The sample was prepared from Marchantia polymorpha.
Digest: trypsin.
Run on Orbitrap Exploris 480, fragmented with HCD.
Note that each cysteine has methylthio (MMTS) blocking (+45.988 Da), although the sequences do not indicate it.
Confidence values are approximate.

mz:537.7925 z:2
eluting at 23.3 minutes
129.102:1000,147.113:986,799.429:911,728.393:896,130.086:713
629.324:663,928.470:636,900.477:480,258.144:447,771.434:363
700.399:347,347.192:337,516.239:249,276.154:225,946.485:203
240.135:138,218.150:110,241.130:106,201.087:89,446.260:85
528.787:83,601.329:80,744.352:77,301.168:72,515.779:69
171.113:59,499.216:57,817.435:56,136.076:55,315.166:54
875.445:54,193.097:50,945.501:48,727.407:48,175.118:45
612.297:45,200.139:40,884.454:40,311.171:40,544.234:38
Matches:
1. TREELVAEK (0.99)
Calculated mass: 1073.5717 Da; Precursor error: -1.2 ppm; Intensity explained: 89%; Backbone bonds with an ion: 6 of 8; Observed mass: 1073.570 Da; Order not fixed by the main ion series: T1-R2
Labelled peaks: 147.113 y1; 276.154 y2; 347.192 y3; 446.260 y4; 817.435 y7; 516.239 b4; 629.324 b5; 315.166 b5 2+; 728.393 b6; 799.429 b7; 928.470 b8; 129.102 y1-H2O; 130.086 y1-NH3; 258.144 y2-H2O; 241.130 b2-NH3; 499.216 b4-NH3; 612.297 b5-NH3; 601.329 a5; 700.399 a6; 771.434 a7; 900.477 a8; 528.787 precursor-H2O 2+; 171.113 internal VA; 201.087 internal AE